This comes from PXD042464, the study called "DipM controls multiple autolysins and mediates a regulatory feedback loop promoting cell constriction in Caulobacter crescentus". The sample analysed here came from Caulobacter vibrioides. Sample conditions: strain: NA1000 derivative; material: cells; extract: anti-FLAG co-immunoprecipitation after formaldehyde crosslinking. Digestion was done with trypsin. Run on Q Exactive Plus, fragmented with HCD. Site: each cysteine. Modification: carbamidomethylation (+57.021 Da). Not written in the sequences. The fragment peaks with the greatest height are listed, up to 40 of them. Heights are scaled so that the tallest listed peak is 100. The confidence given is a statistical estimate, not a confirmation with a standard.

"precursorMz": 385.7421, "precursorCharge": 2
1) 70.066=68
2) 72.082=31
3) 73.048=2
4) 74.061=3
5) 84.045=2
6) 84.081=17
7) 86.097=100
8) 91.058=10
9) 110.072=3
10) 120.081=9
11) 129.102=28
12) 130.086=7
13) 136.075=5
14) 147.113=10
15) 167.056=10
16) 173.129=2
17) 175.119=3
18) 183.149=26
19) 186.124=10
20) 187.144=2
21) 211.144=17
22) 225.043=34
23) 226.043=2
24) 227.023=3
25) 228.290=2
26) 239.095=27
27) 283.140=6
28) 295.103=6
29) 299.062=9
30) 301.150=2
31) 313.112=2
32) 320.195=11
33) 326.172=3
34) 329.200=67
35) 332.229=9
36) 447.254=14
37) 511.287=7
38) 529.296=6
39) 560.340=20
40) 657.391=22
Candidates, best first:
  LPLDGKK [0.99]
Calculated mass: 769.4698 Da
Cleavages seen: 5 of 6
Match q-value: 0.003
Species: Caulobacter vibrioides
Precursor neutral mass: 769.470 Da
Peptide ends: one end was not made by the enzyme
What each peak is:
147.113	y1
332.229	y3
447.254	y4
560.340	y5
657.391	y6
329.200	y6^2+
211.144	b2
129.102	y1-H2O
130.086	y1-NH3
320.195	y6-H2O^2+
183.149	a2
186.124	internal-GK
301.150	internal-DGK
326.172	internal-PLD
511.287	internal-PLDGK
70.066	immonium P
84.081	immonium K-NH3
86.097	immonium L/I